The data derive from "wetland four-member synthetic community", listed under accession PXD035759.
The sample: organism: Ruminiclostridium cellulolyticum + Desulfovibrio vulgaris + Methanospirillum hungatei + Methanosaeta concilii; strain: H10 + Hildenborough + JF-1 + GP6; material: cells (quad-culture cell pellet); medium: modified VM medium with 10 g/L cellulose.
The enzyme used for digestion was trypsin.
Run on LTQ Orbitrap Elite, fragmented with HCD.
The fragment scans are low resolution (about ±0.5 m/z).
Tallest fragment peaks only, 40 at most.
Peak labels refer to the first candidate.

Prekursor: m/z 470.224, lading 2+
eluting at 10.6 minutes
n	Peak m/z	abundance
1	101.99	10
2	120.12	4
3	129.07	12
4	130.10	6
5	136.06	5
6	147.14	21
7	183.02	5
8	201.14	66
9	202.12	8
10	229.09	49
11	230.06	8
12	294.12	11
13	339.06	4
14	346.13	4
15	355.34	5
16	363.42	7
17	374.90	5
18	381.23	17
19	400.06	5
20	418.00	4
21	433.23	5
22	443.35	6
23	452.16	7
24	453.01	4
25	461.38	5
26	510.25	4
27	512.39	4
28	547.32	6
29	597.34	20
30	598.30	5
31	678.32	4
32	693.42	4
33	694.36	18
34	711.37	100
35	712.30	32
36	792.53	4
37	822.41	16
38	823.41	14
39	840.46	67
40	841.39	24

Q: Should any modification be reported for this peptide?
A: No, nothing to report.

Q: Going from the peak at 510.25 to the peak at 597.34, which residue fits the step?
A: The two peaks differ by 87.09; this matches serine (S), residue mass 87.03.

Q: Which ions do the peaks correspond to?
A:
120.12,immonium F
129.07,y(1)-H2O
147.14,y(1)
201.14,a(2)
229.09,b(2)
294.12,y(2)
381.23,y(3)
461.38,parent-H2O++
510.25,y(4)
597.34,y(5)
598.30,y(5) iso1
693.42,y(6)-H2O
694.36,y(6)-NH3
711.37,y(6)
712.30,y(6) iso1
822.41,y(7)-H2O
840.46,y(7)
841.39,y(7) iso1

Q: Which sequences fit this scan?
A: VENSESFK
Estimated confidence: 0.99

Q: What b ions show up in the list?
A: b2.

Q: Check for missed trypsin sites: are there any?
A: It has none.